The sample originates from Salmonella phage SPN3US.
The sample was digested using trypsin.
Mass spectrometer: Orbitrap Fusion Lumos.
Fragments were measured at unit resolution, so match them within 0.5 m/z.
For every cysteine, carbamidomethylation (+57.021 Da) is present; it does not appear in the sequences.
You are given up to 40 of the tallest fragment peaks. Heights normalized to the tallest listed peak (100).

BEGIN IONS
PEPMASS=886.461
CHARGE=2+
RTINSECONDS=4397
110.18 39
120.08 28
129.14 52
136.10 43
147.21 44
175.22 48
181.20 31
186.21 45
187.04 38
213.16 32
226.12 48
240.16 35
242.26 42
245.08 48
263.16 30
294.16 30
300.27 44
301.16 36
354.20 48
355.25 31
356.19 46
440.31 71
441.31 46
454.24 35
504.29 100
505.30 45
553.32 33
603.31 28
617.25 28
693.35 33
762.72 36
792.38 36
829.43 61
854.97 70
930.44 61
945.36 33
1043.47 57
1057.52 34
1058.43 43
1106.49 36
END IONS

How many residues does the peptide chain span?
The peptide is 15 residues long.

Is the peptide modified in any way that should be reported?
Yes, record oxidation on M13.

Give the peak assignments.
{"147.21": "y1", "504.29": "y4", "829.43": "y14^2", "300.27": "b3", "693.35": "b6", "792.38": "b7", "553.32": "b10^2", "129.14": "y1-18", "242.26": "y2-18", "110.18": "imm H", "136.10": "imm Y", "505.30": "y4 iso1"}

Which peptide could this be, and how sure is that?
DALQQHVEALYPM[+15.9949]LK [very strong]

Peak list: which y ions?
y1, y4 and y14.

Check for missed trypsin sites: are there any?
No.